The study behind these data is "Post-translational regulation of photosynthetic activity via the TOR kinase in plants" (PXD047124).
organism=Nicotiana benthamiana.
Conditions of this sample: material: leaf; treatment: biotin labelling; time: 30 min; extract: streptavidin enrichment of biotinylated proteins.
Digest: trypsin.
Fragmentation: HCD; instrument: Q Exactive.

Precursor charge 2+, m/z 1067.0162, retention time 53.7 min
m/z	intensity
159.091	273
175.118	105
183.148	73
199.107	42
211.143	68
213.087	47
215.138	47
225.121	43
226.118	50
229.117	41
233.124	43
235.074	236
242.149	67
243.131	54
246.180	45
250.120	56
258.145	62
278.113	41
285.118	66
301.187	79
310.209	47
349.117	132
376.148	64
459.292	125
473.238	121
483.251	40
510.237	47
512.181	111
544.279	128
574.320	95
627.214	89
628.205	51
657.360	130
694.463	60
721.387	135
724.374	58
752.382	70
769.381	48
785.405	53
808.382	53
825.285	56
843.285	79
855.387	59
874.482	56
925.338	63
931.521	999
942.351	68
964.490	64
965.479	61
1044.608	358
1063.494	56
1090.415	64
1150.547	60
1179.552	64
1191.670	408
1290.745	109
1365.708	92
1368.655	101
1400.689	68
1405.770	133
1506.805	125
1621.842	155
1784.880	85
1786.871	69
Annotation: int. LP-CO = 183.148, int. LP = 211.143, b2 = 235.074, int. IQ = 242.149, int. NY-CO = 250.120, y2-NH3 = 258.145, int. NY = 278.113, b3-CH4SO = 285.118, b3 = 349.117, y4 = 459.292, int. PIFD = 473.238, b4 = 512.181, int. PIFDA = 544.279, y5 = 574.320, b5 = 627.214, int. PIFDAI = 657.360, y6 = 721.387, b7 = 843.285, y8 = 931.521, b8 = 942.351, y9 = 1044.608, y10 = 1191.670, y11 = 1290.745, y12 = 1405.770, y13 = 1506.805, y14 = 1621.842
First choice: M[Oxidation]SNYDTDVFLPIFDAIQK, probability 99%
Elemental formula: C97H145N21O31S
Share of listed intensity explained: 63%
Cleavages seen: 12 of 17
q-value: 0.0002
Residues the ladder does not order: M1-S2, P11-I12, A15-K18